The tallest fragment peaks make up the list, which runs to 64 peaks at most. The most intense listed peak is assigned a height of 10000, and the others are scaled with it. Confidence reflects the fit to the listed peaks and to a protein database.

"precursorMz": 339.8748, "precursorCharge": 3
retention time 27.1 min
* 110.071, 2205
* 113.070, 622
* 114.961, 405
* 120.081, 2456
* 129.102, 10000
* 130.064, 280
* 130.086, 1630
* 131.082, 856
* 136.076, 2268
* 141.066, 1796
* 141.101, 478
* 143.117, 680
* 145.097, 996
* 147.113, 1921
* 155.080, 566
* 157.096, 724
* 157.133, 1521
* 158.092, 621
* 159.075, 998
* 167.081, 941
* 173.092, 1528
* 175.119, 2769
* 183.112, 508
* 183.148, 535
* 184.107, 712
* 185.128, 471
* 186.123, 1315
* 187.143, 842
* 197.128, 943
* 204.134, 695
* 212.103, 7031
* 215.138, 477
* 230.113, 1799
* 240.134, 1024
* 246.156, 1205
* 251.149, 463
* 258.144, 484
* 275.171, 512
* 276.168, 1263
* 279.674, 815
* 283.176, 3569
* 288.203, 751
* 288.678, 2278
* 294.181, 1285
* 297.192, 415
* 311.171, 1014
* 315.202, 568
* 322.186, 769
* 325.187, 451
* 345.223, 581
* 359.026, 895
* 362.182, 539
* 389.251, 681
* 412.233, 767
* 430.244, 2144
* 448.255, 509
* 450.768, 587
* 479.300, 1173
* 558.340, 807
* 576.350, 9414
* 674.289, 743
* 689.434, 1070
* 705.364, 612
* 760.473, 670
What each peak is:
147.11	y1 +K
294.18	y2 +F
479.30	y4 +GK
576.35	y5 +P
288.68	y5++
689.43	y6 +L
345.22	y6++
760.47	y7 +A
157.10	b2 +VG
258.14	b3 +T
130.09	y1-NH3
276.17	y2-H2O
450.77	y9-H2O++
240.13	b3-H2O
311.17	b4-H2O
129.10	a2
131.08	internal-GT-CO
141.07	internal-GT-H2O
145.10	internal-TA-CO
155.08	internal-PG
157.13	internal-AL-CO
159.08	internal-GT
173.09	internal-TA
185.13	internal-AL
186.12	internal-GK
212.10	internal-GTA-H2O
230.11	internal-GTA
283.18	internal-PGK
430.24	internal-PGKF
120.08	immonium F
Potential peptides: {"VGTALPGKFK": "near certain, 99%"}
Mods: none
Elemental formula: C48H80N12O12
Theoretical neutral mass: 1016.6019 Da
Error: +0.7 ppm
Matched intensity: 69%
Protein: 1,4-alpha-glucan-branching enzyme (GBE1, Q04446)
Location: 638-647
Precursor neutral mass: 1016.603 Da

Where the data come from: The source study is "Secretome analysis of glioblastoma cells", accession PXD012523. The sample is from Homo sapiens. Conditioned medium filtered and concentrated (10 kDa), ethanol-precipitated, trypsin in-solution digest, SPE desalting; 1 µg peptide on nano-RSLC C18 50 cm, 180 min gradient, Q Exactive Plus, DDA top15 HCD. The sample: strain: LN308 glioblastoma cell line; material: conditioned medium (secretome); medium: serum-free DMEM; extract: ethanol-precipitated proteins, tryptic digest. Cleaved with trypsin. Precursor fragmentation: HCD.